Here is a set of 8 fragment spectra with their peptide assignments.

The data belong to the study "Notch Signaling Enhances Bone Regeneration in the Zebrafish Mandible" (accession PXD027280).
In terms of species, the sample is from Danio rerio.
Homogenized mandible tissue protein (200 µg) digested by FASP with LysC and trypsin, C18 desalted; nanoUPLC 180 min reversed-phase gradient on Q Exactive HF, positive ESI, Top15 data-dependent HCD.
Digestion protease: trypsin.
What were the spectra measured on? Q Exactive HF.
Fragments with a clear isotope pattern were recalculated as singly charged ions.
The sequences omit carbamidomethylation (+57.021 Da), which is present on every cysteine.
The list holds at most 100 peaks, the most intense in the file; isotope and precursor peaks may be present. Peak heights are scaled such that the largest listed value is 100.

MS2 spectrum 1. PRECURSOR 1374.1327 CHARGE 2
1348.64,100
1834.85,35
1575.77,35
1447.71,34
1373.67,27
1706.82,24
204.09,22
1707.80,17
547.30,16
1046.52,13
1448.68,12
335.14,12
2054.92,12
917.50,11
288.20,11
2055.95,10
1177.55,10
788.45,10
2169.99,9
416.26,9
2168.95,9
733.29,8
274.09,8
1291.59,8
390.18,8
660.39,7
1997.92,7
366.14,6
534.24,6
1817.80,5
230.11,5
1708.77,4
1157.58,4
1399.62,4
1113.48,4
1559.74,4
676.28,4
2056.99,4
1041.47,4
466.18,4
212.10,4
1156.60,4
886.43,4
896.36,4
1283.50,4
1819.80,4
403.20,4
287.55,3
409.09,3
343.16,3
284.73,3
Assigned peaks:
- y2, 288.20
- y3, 416.26
- y4, 547.30
- y5, 660.39
- y6, 788.45
- y7, 917.50
- y8, 1046.52
- y9, 1177.55
- y11, 1348.64
- y12, 1447.71
- y13, 1575.77
- y14, 1706.82
- y15, 1834.85
- y16, 1997.92
- y17, 2054.92
- y18, 2168.95
- b3, 335.14
- b4, 466.18
- b12, 1399.62
- b6-NH3, 676.28
- b7-NH3, 733.29
- b8-NH3, 896.36
- b11-NH3, 1283.50
Sequence: YGNMLNGYQMQVGNMEEQLMQLR - 90%
Error: +6.3 ppm

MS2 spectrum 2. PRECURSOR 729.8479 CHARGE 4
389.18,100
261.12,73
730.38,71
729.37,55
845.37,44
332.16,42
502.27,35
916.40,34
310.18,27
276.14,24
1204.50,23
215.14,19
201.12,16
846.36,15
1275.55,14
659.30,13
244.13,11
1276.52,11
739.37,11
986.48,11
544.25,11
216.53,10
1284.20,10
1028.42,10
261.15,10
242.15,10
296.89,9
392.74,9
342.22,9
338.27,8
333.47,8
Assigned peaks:
- y2, 310.18
- y5, 659.30
- y7, 845.37
- y8, 916.40
- y10, 1204.50
- y11, 1275.55
- b2, 261.12
- b3, 332.16
- b4, 389.18
- b5, 502.27
- internal IT, 215.14
- internal LQ, 242.15
- internal TAA, 244.13
Sequence: (+42.01)-AFAGILNEADITAALQACQAADSFDYK - 90%
Error: -0.8 ppm

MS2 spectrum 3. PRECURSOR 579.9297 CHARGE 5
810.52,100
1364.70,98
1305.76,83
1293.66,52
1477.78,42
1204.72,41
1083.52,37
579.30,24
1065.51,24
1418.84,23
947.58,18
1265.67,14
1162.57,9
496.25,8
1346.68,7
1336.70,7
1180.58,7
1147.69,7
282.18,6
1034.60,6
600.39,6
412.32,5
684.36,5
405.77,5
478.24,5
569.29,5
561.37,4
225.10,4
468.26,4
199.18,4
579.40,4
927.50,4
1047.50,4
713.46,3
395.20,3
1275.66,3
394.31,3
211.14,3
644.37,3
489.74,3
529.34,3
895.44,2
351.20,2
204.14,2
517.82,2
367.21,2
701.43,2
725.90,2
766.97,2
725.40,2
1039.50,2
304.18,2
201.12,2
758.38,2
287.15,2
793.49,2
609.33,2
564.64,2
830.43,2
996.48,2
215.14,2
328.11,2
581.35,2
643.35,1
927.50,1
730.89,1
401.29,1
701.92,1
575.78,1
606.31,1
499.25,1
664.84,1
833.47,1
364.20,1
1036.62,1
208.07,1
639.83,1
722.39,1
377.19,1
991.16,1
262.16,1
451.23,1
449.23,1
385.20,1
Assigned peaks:
- y3, 401.29
- y4, 529.34
- y5, 600.39
- y6, 713.46
- y7, 810.52
- y7^2, 405.77
- y8, 947.58
- y9, 1034.60
- y9^2, 517.82
- y10, 1147.69
- y11, 1204.72
- y12, 1305.76
- y13, 1418.84
- b2, 304.18
- b5, 643.35
- b6, 758.38
- b7, 895.44
- b8, 996.48
- b9, 1083.52
- b10, 1180.58
- b11, 1293.66
- b12, 1364.70
- b13, 1477.78
- b15^3, 564.64
- y7-NH3, 793.49
- y12-H2O^2, 644.37
- y13-NH3^2, 701.43
- b2-NH3, 287.15
- b8-H2O^2, 489.74
- b9-H2O, 1065.51
- b10-H2O, 1162.57
- b11-H2O, 1275.66
- b12-H2O, 1346.68
- b13-NH3^2, 730.89
- a11, 1265.67
- a12, 1336.70
- internal LS, 201.12
- internal PI, 211.14
- internal IT, 215.14
- internal SH, 225.10
- internal PLA, 282.18
- internal GLSH, 395.20
Sequence: FRPIEDHTSPLALITGLSHPLAQLIR - 99%
Error: -0.3 ppm

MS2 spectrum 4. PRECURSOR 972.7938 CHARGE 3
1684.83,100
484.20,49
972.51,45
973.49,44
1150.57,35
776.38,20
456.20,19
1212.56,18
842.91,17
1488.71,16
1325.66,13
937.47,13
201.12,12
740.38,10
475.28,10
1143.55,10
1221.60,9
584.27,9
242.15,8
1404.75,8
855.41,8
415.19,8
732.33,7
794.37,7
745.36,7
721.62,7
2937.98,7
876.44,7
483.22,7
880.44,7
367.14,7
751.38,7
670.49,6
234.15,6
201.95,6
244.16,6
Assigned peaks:
- y6, 740.38
- y7, 855.41
- y10, 1212.56
- y11, 1325.66
- y12, 1488.71
- y14, 1684.83
- y14^2, 842.91
- y21^2, 1143.55
- b3, 484.20
- a3, 456.20
Sequence: (-17.03)-QWWFGGGTDLTPVYIDLEDATHFHK - 90%
Error: +1.4 ppm

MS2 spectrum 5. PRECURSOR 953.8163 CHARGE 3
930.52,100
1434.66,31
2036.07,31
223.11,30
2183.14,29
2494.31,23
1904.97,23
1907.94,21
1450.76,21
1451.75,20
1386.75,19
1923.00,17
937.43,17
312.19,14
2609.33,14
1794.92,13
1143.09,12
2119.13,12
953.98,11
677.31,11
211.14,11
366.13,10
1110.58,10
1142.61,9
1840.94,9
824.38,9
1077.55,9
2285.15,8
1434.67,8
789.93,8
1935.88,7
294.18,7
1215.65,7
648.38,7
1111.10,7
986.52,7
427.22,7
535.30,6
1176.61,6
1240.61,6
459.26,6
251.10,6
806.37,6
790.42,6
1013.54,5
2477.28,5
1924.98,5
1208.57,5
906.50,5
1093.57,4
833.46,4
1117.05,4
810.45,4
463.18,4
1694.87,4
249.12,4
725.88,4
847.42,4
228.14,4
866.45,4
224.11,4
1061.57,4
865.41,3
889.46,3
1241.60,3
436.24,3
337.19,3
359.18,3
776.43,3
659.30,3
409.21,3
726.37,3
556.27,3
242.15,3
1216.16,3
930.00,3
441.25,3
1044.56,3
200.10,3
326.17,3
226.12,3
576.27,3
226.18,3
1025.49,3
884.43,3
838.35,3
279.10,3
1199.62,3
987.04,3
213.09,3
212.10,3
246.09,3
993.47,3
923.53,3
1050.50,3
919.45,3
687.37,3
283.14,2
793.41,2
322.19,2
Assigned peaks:
- y2, 322.19
- y3, 436.24
- y4, 535.30
- y5, 648.38
- y7, 833.46
- y8, 930.52
- y9, 1077.55
- y10, 1240.61
- y12, 1450.76
- y12^2, 725.88
- y13^2, 789.93
- y15, 1794.92
- y16, 1923.00
- y17, 2036.07
- y18, 2183.14
- y19^2, 1142.61
- y21, 2494.31
- y22, 2609.33
- b2, 251.10
- b3, 366.13
- b4, 463.18
- b5, 576.27
- b6, 677.31
- b7, 824.38
- y12-CH4SO, 1386.75
- y15-NH3^2, 889.46
- y16-H2O, 1904.97
- y18-CH4SO, 2119.13
- y21-NH3, 2477.28
- b6-H2O, 659.30
- b7-H2O, 806.37
- b8-H2O, 919.45
- a2, 223.11
- internal PL, 211.14
- internal DP, 213.09
- internal IQ, 242.15
- internal TF, 249.12
- internal YD, 279.10
- internal PGQ, 283.14
- internal PLT-H2O, 294.18
- internal PLT, 312.19
- internal DPL, 326.17
- internal PLTF, 459.26
- a2+i, 224.11
- y12+i, 1451.75
Sequence: SYDPLTFIQTDKPIYM(+15.99)PGQIVNFR - 99%
Error: -1.5 ppm

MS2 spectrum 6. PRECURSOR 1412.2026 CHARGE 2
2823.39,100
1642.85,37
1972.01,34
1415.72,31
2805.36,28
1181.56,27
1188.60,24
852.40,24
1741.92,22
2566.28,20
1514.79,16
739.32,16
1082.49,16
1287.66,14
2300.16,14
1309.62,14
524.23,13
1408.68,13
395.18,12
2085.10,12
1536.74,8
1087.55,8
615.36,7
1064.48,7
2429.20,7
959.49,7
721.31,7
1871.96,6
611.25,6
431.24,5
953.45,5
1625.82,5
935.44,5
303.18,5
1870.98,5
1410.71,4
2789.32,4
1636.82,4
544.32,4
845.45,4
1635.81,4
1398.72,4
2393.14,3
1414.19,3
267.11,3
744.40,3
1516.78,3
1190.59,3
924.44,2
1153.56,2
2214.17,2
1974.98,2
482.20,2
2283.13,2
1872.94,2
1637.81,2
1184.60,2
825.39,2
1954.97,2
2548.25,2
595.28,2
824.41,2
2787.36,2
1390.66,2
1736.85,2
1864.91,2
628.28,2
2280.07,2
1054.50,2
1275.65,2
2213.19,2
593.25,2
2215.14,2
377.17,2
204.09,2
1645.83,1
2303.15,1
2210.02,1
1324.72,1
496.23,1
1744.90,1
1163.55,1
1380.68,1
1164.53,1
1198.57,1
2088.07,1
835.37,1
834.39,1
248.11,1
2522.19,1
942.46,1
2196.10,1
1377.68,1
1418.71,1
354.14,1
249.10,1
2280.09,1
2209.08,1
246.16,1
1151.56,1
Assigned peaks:
- y2, 246.16
- y3, 303.18
- y4, 431.24
- y5, 544.32
- y6, 615.36
- y7, 744.40
- y8, 845.45
- y9, 959.49
- y10, 1087.55
- y11, 1188.60
- y12, 1287.66
- y13, 1415.72
- y14, 1514.79
- y15, 1642.85
- y16, 1741.92
- y18, 1972.01
- y19, 2085.10
- y21, 2300.16
- y22, 2429.20
- y23, 2566.28
- b3, 395.18
- b4, 524.23
- b5, 611.25
- b6, 739.32
- b7, 852.40
- b8, 953.45
- b9, 1082.49
- b10, 1181.56
- b11, 1309.62
- b12, 1408.68
- b13, 1536.74
- b14, 1635.81
- b15, 1736.85
- b16, 1864.91
- b20, 2280.09
- y9-NH3, 942.46
- y15-NH3, 1625.82
- y18-NH3, 1954.97
- b3-H2O, 377.17
- b5-H2O, 593.25
- b6-H2O, 721.31
- b7-H2O, 834.39
- b7-NH3, 835.37
- b8-H2O, 935.44
- b9-H2O, 1064.48
- b10-H2O, 1163.55
- b10-NH3, 1164.53
- b12-H2O, 1390.66
- b16-NH3^2, 924.44
- a4, 496.23
- a7, 824.41
- a9, 1054.50
- a10, 1153.56
- a12, 1380.68
- precursor, 2823.39
- internal HE-H2O, 249.10
- internal HE, 267.11
- internal HES, 354.14
- internal HESQ, 482.20
- b14+i, 1636.82
Sequence: AWHESQITEVQVQVTQNTEALQGAR - 99%
Error: -1.4 ppm

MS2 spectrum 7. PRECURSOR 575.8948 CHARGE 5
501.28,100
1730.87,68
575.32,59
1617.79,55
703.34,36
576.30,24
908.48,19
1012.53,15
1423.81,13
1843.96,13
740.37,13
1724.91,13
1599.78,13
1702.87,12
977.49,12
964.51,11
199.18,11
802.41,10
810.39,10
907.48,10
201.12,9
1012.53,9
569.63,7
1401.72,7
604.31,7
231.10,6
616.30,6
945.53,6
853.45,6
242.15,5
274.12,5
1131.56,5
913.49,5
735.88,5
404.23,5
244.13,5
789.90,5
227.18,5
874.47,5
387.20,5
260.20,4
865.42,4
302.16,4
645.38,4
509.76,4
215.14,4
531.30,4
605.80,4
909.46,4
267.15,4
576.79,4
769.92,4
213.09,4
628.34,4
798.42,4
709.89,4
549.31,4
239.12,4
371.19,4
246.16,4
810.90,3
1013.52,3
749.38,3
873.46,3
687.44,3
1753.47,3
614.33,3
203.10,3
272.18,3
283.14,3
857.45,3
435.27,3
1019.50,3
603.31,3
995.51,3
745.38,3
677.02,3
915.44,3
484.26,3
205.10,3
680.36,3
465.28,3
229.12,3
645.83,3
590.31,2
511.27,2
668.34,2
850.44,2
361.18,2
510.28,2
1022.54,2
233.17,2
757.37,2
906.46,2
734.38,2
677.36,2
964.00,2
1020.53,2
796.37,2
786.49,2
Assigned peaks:
- y3, 404.23
- y4, 501.28
- y5, 616.30
- y6, 703.34
- y7, 802.41
- y20^2, 1131.56
- b4, 371.19
- b13, 1401.72
- b15, 1617.79
- b16, 1730.87
- b17, 1843.96
- y3-NH3, 387.20
- y4-NH3, 484.26
- b14-H2O^2, 735.88
- b15-H2O, 1599.78
- b18-H2O^2, 964.00
- a16, 1702.87
- internal LL-CO, 199.18
- internal LS, 201.12
- internal TE-CO, 203.10
- internal DP, 213.09
- internal LT, 215.14
- internal LL, 227.18
- internal EV, 229.12
- internal TE, 231.10
- internal HT, 239.12
- internal KD, 244.13
Sequence: ADALKDEHLHTGLSELLTEVSDPQTR - 90%
Error: +0.6 ppm

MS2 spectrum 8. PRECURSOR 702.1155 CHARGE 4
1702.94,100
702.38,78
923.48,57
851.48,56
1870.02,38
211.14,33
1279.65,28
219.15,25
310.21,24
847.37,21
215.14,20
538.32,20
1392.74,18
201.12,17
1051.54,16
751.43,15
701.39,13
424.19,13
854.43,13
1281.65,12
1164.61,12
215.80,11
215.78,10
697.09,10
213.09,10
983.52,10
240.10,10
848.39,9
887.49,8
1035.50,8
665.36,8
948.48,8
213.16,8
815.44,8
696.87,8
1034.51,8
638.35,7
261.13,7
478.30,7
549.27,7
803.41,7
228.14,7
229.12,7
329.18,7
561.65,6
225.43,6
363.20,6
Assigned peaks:
- y5, 638.35
- y6, 751.43
- y8, 923.48
- y9, 1051.54
- y10, 1164.61
- y11, 1279.65
- y12, 1392.74
- y12^2, 696.87
- y15^2, 851.48
- y17, 1870.02
- b2, 215.14
- y9-NH3, 1034.51
- b3-H2O, 310.21
- b7-H2O, 847.37
- internal LD-CO, 201.12
- internal PL, 211.14
- internal LV, 213.16
- internal LD, 229.12
- internal LM(+15.99), 261.13
- internal SFK, 363.20
- internal PAPLV, 478.30
- internal PLVLD, 538.32
Sequence: LTLM(+15.99)CETAPAPLVLDLQGDLESFKK - 90%
Error: -0.4 ppm